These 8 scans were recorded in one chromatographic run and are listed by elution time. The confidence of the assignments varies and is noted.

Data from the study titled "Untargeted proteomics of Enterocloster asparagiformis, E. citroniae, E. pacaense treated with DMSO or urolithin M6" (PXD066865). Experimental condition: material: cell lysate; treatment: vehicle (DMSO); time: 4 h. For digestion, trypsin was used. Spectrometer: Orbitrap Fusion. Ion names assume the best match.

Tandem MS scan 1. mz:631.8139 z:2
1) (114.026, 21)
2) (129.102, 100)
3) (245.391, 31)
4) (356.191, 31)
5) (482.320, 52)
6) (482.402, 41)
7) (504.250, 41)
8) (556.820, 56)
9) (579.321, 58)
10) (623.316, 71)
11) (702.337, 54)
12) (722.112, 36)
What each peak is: y1-18 = 129.102; y4 = 504.250; b6 = 702.337
Top candidate: KIC[+58.0055]LDAGHYGK (25%)
Neutral mass: 1261.613 Da

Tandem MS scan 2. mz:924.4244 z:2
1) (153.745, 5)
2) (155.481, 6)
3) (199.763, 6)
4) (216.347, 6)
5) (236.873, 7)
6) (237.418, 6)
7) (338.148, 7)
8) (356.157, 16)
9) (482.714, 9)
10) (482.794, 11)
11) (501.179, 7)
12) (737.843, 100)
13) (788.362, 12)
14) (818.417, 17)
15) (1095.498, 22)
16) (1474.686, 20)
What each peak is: b4-18 = 356.157; y13^2+ = 737.843; y14^2+ = 788.362; y9 = 1095.498; y13 = 1474.686
Top candidate: NGTTPPNAPSYQENTEK (60%)
Neutral mass: 1846.834 Da

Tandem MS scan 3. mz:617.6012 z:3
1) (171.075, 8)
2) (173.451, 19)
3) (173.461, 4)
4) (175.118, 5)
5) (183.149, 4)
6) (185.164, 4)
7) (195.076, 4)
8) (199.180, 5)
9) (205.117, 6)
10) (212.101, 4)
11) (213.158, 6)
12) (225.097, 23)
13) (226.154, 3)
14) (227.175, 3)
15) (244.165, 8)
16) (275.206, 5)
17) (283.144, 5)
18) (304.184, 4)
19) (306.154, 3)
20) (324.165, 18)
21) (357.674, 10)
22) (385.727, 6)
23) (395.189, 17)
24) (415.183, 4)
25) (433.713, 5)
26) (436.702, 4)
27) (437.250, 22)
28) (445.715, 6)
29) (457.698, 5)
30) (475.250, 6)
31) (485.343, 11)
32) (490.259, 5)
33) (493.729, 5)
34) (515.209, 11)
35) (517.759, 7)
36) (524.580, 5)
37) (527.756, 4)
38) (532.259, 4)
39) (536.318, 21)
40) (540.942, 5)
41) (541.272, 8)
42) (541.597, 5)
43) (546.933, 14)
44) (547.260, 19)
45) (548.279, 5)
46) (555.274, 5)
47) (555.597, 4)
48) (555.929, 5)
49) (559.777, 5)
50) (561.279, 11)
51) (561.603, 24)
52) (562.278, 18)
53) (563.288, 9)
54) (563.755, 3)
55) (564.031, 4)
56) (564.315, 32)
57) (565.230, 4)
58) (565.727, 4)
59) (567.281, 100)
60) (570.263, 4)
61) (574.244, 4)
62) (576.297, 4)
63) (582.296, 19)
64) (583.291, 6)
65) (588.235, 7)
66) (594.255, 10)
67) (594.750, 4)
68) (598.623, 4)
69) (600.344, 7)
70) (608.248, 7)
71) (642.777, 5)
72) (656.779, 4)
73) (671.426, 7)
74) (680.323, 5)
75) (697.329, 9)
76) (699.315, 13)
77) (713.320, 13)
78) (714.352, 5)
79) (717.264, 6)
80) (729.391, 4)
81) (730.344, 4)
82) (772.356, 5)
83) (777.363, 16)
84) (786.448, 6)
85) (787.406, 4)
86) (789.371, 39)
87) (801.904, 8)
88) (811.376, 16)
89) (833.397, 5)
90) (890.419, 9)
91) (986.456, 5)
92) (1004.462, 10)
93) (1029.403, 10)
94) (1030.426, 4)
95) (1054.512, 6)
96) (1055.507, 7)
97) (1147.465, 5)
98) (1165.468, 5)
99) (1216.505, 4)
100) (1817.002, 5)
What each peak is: none
Top candidate: no peptide assigned
Neutral mass: 1849.782 Da

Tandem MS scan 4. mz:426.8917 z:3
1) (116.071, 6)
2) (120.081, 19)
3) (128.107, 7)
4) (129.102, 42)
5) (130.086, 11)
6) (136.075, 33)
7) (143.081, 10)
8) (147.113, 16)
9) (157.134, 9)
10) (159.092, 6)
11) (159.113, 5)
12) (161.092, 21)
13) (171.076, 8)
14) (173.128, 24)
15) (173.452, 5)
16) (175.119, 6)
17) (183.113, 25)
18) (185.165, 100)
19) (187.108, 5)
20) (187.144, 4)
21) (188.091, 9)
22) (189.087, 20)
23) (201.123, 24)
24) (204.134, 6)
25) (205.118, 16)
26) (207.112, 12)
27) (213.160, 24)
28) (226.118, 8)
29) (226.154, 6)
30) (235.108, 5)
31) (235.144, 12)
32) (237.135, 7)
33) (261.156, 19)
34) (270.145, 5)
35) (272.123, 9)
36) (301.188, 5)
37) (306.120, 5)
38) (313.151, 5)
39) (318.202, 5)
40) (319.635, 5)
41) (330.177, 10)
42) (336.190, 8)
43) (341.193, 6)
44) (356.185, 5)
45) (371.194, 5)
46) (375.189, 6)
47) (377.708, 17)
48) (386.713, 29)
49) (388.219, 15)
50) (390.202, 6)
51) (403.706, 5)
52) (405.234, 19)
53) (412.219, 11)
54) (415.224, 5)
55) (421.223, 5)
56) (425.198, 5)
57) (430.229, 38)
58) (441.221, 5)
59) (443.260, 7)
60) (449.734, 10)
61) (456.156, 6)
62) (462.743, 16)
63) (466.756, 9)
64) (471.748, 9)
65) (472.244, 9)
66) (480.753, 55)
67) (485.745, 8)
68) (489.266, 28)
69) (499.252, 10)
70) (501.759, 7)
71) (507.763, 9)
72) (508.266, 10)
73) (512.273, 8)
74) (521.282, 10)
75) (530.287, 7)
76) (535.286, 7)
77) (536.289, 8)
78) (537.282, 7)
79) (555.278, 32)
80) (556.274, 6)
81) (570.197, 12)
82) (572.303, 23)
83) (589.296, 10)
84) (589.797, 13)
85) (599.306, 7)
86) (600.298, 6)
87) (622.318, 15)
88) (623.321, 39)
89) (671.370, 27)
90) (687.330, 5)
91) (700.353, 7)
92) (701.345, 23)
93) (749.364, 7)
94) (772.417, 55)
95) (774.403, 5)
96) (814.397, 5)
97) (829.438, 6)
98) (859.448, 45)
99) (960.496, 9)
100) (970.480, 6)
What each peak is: none
Top candidate: not identified
Neutral mass: 1277.653 Da

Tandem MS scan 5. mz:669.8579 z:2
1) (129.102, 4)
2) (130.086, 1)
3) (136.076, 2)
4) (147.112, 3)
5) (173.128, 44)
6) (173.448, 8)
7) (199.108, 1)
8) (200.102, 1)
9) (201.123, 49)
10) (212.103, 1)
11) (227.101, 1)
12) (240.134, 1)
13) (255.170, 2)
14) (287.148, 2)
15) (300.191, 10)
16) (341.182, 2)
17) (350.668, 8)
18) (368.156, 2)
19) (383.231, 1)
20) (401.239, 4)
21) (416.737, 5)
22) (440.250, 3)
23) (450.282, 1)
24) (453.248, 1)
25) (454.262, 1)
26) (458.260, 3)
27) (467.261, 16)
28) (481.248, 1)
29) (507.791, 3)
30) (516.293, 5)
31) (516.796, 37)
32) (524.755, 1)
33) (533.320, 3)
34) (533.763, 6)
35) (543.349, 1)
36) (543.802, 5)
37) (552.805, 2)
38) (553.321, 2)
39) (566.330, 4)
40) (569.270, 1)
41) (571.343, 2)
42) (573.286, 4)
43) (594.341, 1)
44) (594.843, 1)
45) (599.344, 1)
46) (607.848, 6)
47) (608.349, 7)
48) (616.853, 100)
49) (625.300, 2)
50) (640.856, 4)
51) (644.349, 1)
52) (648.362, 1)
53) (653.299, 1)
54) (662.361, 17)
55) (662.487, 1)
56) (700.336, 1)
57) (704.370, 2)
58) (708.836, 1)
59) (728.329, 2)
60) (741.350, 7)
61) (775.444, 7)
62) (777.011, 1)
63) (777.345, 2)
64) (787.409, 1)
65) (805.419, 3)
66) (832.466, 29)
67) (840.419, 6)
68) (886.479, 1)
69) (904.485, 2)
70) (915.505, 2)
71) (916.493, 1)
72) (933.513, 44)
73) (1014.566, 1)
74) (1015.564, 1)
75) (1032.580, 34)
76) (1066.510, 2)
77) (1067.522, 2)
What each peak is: none
Top candidate: unidentified
Neutral mass: 1337.701 Da

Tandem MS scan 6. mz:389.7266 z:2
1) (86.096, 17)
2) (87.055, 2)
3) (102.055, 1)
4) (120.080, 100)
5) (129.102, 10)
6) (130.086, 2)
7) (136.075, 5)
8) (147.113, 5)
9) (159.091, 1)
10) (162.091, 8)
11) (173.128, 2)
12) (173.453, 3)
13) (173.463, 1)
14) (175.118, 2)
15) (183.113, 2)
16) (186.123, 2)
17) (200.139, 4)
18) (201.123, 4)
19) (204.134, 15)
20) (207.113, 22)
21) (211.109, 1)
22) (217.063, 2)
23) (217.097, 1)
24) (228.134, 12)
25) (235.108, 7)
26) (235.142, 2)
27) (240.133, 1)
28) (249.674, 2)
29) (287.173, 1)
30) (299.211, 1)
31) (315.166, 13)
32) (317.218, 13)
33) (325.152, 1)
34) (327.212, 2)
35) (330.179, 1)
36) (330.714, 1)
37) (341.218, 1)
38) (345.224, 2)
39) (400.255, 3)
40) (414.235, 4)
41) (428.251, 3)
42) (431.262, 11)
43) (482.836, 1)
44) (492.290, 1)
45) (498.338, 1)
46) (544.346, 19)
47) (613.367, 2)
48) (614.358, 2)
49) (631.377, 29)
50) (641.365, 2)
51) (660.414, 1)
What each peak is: immonium L/I = 86.096; immonium N = 87.055; immonium F = 120.080; y1-18 = 129.102; y1-17 = 130.086; y1 = 147.113; int SL-28 = 173.128; int SL-18 = 183.113; y2-18 = 186.123; int LN-28 = 200.139; int SL = 201.123; y2 = 204.134; a2 = 207.113; b2-18 = 217.097; int LN = 228.134; b2 = 235.108; b3-18 = 330.179; int LLN = 341.218; y4-17 = 414.235; int SLLN = 428.251; y4 = 431.262; y5 = 544.346; y6-18 = 613.367; y6 = 631.377
Top candidate: FSLLNGK (80%)
Neutral mass: 777.439 Da

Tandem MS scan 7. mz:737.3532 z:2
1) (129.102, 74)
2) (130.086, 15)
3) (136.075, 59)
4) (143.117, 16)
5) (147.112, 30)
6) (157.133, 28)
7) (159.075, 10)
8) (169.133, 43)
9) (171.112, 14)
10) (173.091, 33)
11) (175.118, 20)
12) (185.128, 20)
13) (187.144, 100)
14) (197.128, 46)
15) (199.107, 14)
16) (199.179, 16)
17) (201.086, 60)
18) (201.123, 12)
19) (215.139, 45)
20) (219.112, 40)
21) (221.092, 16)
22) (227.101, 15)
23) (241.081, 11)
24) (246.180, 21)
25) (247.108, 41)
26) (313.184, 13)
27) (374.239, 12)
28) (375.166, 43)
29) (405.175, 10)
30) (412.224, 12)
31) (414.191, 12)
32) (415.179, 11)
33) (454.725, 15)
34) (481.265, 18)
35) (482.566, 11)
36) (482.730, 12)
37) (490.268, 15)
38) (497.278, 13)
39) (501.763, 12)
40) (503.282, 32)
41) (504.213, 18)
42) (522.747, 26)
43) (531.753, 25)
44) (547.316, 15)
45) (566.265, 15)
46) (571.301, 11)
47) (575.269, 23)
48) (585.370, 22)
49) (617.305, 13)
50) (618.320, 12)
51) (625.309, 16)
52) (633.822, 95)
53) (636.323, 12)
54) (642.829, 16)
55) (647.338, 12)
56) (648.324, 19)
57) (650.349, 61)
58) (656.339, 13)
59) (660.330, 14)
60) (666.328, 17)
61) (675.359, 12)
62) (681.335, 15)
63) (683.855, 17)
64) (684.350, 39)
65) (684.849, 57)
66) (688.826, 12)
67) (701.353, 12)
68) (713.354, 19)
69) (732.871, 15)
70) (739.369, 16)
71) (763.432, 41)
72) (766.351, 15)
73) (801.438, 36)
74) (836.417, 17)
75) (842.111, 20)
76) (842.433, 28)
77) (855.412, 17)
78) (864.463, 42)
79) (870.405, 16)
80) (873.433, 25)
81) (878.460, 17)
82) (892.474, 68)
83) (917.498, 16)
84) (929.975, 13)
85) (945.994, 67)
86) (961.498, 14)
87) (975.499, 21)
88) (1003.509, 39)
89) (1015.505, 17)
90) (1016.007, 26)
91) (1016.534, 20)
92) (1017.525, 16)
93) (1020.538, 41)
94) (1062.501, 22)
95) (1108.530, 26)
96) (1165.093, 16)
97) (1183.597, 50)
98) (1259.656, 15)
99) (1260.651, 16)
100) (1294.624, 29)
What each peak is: y1-18 = 129.102; y1-17 = 130.086; immonium Y = 136.075; y1 = 147.112; b2-64 = 227.101; y2 = 246.180; y3 = 374.239; int FEQ = 405.175; y8-18^2+ = 501.763; y4 = 503.282; y10-18^2+ = 633.822; y10^2+ = 642.829; y5 = 650.349; y6 = 763.432; y7 = 892.474; y8-17 = 1003.509; y8 = 1020.538; y9 = 1183.597
Top candidate: (+42.01)-M(+15.99)TYQELFEQVK (98%)
Elemental formula: C66H100N14O22S
Backbone bonds with an ion: 10 of 10
Neutral mass: 1472.692 Da

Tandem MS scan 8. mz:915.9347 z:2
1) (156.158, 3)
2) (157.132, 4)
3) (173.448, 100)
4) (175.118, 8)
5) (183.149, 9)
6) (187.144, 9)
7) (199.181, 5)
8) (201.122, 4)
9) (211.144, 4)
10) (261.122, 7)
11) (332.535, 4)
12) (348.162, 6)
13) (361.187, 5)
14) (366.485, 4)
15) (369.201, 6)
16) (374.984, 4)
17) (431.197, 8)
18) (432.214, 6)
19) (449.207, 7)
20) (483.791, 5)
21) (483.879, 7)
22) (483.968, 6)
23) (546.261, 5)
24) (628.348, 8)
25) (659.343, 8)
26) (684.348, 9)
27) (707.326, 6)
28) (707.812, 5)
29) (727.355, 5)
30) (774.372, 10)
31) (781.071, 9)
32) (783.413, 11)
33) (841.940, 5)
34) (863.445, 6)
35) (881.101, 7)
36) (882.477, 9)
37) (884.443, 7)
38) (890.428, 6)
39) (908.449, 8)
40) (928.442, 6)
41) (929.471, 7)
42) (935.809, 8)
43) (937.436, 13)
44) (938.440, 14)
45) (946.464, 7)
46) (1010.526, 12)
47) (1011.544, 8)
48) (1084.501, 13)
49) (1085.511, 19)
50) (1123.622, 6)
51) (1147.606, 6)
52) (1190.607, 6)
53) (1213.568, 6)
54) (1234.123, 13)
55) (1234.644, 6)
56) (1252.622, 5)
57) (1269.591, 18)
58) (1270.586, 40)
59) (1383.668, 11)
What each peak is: y1 = 175.118; a2 = 187.144; y3 = 361.187; b4-18 = 431.197; y4 = 432.214; b4 = 449.207; y5 = 546.261; y6 = 659.343; y7 = 774.372; y8 = 937.436; y8 M+1 = 938.440; y9 = 1084.501; y11 = 1269.591
Top candidate: TLSM(+15.99)IGQFYDLNAGER (99%)
Elemental formula: C79H123N21O27S
Backbone bonds with an ion: 10 of 15
Neutral mass: 1829.855 Da